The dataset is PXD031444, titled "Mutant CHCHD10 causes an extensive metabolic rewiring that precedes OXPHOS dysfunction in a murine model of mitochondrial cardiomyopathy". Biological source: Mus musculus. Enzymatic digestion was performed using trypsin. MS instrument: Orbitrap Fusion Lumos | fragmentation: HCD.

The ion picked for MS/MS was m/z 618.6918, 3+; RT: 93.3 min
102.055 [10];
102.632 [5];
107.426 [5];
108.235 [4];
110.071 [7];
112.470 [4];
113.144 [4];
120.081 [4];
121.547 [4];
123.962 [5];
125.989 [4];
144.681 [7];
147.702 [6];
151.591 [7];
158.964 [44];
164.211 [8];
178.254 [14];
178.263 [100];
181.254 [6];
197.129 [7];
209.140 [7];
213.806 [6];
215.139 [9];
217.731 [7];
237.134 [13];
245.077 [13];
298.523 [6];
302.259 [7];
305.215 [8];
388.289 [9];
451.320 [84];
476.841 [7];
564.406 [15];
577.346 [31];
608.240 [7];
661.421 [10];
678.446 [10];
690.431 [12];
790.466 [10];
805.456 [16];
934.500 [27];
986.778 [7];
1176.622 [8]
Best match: HVLNLLDEIENIK(+304.21) [almost certain, 99%]
Molecular formula: C77[13C]7H141N19[15N]2O25
Calculated mass: 1853.0583 Da
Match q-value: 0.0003
Source protein: Exocyst complex component 4 (Exoc4, O35382)
Position in protein: 123-135
Measured neutral mass: 1853.054 Da
Marked peaks: 451.32 [y1] | 564.41 [y2] | 678.45 [y3] | 237.13 [b2] | 577.35 [b5] | 690.43 [b6] | 805.46 [b7] | 934.50 [b8] | 1176.62 [b10] | 661.42 [y3-NH3] | 790.47 [y4-NH3] | 209.14 [a2] | 245.08 [int. DE] | 102.06 [immonium E] | 110.07 [immonium H] | 305.22 [intact tag]